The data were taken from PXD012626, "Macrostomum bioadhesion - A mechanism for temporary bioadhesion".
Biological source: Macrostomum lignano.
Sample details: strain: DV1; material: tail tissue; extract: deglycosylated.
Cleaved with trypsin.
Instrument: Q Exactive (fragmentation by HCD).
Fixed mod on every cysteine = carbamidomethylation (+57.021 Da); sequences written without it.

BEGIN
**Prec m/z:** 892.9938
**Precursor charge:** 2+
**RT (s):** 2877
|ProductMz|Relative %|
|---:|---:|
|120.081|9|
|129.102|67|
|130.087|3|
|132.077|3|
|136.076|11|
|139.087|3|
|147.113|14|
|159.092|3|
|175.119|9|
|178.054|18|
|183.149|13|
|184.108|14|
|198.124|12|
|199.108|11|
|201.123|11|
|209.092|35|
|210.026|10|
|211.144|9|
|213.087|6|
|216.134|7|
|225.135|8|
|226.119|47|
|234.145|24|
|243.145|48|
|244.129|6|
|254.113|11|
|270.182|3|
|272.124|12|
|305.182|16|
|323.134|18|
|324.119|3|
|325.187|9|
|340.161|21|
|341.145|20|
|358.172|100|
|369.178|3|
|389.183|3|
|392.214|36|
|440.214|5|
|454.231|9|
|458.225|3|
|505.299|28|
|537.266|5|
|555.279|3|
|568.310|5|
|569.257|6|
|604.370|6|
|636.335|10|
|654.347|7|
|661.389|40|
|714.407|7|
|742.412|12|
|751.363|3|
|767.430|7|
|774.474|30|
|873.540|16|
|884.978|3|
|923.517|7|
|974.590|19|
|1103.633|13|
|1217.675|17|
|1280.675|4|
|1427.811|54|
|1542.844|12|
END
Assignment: NKDPLNETVIGVLSASK
Estimated probability: 99%
Chemical formula: C77H133N21O27
Mass error: +2.8 ppm
Measured neutral mass: 1783.973 Da
Order not fixed by the main ion series: N1-K2, P4-L5
Labelled peaks:
147.113 → y1+
234.145 → y2+
305.182 → y3+
392.214 → y4+
505.299 → y5+
604.370 → y6+
661.389 → y7+
774.474 → y8+
873.540 → y9+
974.590 → y10+
1103.633 → y11+
1217.675 → y12+
1427.811 → y14+
714.407 → y14++
1542.844 → y15+
243.145 → b2+
358.172 → b3+
568.310 → b5+
1280.675 → b12+
129.102 → y1-H2O+
130.087 → y1-NH3+
216.134 → y2-H2O+
225.135 → b2-H2O+
226.119 → b2-NH3+
340.161 → b3-H2O+
341.145 → b3-NH3+
183.149 → int PL-CO
201.123 → int TV
211.144 → int PL
213.087 → int DP
244.129 → int KD
270.182 → int VIG
325.187 → int PLN
440.214 → int DPLN
454.231 → int PLNE
458.225 → int LNET
555.279 → int PLNET
654.347 → int PLNETV